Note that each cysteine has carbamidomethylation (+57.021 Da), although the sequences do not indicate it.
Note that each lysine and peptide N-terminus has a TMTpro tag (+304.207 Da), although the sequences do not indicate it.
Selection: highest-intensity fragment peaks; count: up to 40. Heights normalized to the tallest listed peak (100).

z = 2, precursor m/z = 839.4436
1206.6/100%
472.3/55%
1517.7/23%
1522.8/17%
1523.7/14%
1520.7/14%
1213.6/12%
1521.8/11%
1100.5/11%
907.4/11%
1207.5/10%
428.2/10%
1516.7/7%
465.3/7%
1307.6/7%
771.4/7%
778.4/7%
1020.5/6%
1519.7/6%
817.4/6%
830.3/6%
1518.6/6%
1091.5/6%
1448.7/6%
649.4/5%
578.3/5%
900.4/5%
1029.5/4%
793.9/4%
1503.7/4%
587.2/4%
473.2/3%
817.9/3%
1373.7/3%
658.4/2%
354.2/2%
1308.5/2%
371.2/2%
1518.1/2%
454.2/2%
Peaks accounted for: y3-NH3 at 354.2, y3 at 371.2, y4-H2O at 454.2, b1 at 465.3, y4 at 472.3, y4 iso1 at 473.2, b2 at 578.3, y5 at 587.2, b3 at 649.4, y6 at 658.4, y7 at 771.4, b4 at 778.4, y8 at 900.4, b5 at 907.4, b6 at 1020.5, y9 at 1029.5, b7 at 1091.5, y10 at 1100.5, b8 at 1206.6, b8 iso1 at 1207.5, y11 at 1213.6, b9 at 1307.6, b9 iso1 at 1308.5, b11 at 1503.7
First choice: CLAEELADTPVR
Assignment confidence: confident, 99%
Other candidates: none in contention
Elemental formula: C65[13C]7H121N17[15N]2O24S
Monoisotopic mass: 1676.8728 Da
Precursor mass error: -0.1 ppm
Share of listed intensity explained: 67%
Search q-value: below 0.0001
From protein: Short-chain dehydrogenase/reductase SDR (KY5_0701, A0A291Q1X7)
Residues: 155-166
Protein's organism: Streptomyces formicae
Order not fixed by the main ion series: P10-V11

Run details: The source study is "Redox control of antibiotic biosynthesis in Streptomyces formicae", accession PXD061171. The origin of the sample is Streptomyces formicae. Sample conditions: material: whole-cell biomass; medium: SFM agar; time: 5 days growth. Digestion was done with trypsin. Note that the data were acquired on Orbitrap Eclipse with CID fragmentation. Fragment tolerance: 0.5 m/z.